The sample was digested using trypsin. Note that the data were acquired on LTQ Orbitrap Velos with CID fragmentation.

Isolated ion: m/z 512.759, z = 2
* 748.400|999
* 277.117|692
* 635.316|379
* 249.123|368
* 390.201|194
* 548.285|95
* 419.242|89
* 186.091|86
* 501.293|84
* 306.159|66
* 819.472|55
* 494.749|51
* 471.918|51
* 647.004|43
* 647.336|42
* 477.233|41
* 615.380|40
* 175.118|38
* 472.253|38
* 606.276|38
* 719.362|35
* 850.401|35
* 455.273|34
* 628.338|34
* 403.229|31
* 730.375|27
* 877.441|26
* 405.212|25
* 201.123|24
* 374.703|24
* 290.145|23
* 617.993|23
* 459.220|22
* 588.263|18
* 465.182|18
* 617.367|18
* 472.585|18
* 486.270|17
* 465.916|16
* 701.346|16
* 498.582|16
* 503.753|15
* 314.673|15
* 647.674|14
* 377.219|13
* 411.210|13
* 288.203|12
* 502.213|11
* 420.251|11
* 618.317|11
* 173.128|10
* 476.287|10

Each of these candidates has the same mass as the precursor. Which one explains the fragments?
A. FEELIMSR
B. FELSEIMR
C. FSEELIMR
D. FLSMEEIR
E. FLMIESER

B. Matched b and y ions by option: 6 for A, 14 for B, 7 for C, 4 for D and 3 for E.

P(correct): 99%
Peak labels:
173.128,LS-28 internal
175.118,y1
201.123,LS internal
249.123,a2
277.117,b2
306.159,y2
374.703,y6^2
390.201,b3
419.242,y3
459.220,b4-18
477.233,b4
503.753,parent-18^2
548.285,y4
588.263,b5-18
606.276,b5
635.316,y5
701.346,b6-18
719.362,b6
748.400,y6
850.401,b7
877.441,y7